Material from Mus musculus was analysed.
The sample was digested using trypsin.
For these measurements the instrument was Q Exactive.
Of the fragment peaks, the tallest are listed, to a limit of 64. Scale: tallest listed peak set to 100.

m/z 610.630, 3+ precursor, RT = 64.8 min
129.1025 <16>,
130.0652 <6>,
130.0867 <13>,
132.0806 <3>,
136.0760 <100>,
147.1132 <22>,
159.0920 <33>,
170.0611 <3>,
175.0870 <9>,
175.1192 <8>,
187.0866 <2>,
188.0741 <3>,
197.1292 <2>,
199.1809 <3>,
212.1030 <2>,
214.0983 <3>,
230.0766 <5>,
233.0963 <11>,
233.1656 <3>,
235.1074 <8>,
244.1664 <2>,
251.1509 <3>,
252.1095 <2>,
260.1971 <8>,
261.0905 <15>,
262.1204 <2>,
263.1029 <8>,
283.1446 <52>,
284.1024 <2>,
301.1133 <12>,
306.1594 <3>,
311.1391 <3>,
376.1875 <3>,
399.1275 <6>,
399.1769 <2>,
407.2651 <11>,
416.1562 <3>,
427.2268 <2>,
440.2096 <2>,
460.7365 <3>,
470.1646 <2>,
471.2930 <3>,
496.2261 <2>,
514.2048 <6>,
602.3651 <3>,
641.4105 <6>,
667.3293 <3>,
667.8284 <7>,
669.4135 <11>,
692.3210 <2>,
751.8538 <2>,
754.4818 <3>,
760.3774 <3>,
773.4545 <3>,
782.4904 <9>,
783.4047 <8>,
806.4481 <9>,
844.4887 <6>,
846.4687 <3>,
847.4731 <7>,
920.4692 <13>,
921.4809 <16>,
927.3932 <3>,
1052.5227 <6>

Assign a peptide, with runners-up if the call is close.
YFWNDAIHNFDFLK (confidence 0.99)

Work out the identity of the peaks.
imm(Y) at 136.0760, a2 at 283.1446, imm(W) at 159.0920, y1 at 147.1132, y1-18 at 129.1025, y7 at 920.4692, y1-17 at 130.0867, int(NDA) at 301.1133, y3 at 407.2651, int(FD) at 263.1029, y6 at 783.4047, y2 at 260.1971, int(FD-28) at 235.1074, int(HNFD) at 514.2048, int(ND) at 230.0766, y11^2 at 667.3293, int(WND) at 416.1562, int(DFL) at 376.1875, int(IH) at 251.1509, y12^2 at 760.3774, b2 at 311.1391, y7^2 at 460.7365, int(NF) at 262.1204, int(HNF) at 399.1769, y12-17^2 at 751.8538, int(HN) at 252.1095

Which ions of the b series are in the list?
b2.

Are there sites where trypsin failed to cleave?
Missed cleavages: none.